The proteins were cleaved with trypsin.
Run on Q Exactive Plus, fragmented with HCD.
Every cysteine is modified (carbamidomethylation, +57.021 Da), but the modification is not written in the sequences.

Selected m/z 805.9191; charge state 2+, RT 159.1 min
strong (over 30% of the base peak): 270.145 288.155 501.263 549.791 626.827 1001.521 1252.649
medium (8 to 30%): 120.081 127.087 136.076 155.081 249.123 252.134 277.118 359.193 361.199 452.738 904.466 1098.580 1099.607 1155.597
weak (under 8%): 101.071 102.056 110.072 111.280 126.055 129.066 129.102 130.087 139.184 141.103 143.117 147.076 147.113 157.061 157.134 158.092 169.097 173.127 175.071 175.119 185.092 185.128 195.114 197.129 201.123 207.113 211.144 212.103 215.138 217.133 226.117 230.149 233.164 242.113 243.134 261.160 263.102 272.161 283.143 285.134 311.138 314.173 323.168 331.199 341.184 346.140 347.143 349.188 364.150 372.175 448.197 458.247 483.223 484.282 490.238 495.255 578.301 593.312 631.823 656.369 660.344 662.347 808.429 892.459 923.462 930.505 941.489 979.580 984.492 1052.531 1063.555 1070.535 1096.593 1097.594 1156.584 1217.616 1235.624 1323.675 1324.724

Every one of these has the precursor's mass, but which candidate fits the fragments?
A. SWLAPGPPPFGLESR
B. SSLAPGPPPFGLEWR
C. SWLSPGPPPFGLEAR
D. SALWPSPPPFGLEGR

Pick B, SSLAPGPPPFGLEWR. b and y ions that find a matching peak: 2 for A, 19 for B, 1 for C and 3 for D.

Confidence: 0.99
Peak annotations: 102.056 [Imm-E] | 120.081 [Imm-F] | 127.087 [internal PG-CO] | 141.103 [internal AP-CO] | 147.076 [a2] | 155.081 [internal PG] | 157.061 [b2-H2O] | 157.134 [internal LA-CO] | 158.092 [y1-NH3] | 169.097 [internal AP] | 173.127 [internal SL-CO] | 175.071 [b2] | 175.119 [y1] | 185.128 [internal LA] | 195.114 [internal PP] | 201.123 [internal SL] | 215.138 [internal LE-CO] | 226.117 [internal APG] | 243.134 [internal LE] | 252.134 [internal PGP] | 270.145 [b3-H2O] | 272.161 [internal SLA] | 288.155 [b3] | 331.199 [a4] | 341.184 [b4-H2O] | 349.188 [internal PGPP] | 359.193 [b4] | 361.199 [y2] | 452.738 [y7++] | 490.238 [y3] | 495.255 [b6-H2O] | 501.263 [y8++] | 549.791 [y9++] | 578.301 [y10++] | 593.312 [internal PGPPPF] | 626.827 [y11++] | 660.344 [y5] | 662.347 [y12++] | 904.466 [y7] | 984.492 [y8-NH3] | 1001.521 [y8] | 1098.580 [y9] | 1155.597 [y10] | 1235.624 [y11-NH3] | 1252.649 [y11] | 1323.675 [y12]